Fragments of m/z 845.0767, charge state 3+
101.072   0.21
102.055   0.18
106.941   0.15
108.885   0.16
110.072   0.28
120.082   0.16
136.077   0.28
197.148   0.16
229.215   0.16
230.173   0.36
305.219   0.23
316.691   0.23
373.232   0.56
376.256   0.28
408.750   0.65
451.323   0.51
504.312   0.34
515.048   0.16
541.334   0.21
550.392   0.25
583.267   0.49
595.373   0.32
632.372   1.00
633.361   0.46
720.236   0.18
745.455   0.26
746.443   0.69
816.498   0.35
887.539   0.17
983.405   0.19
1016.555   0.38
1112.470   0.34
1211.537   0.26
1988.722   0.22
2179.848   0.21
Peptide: [+304.2071]-AQQLAAELEVEM[+15.9949]MADMYNR
Conf.: about even, 50%
Not ruled out: [+304.2071]-AQQLAAELEVEMM[+15.9949]ADMYNR, about even, 40%
Species: Mus musculus | Measured neutral mass: 2532.208 Da
Peak annotations under the best match: b3 632.372; y4 583.267; b7 1016.555; b5 816.498; b2 504.312; Imm-Y 136.077; b1 376.256; b4 745.455; Imm-Q 101.072; y8-CH4SO 983.405; Imm-E 102.055; b6 887.539

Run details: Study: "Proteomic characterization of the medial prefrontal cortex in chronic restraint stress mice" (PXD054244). The material is from Mus musculus. Protein cleavage by trypsin. Instrument used: Orbitrap Fusion Lumos.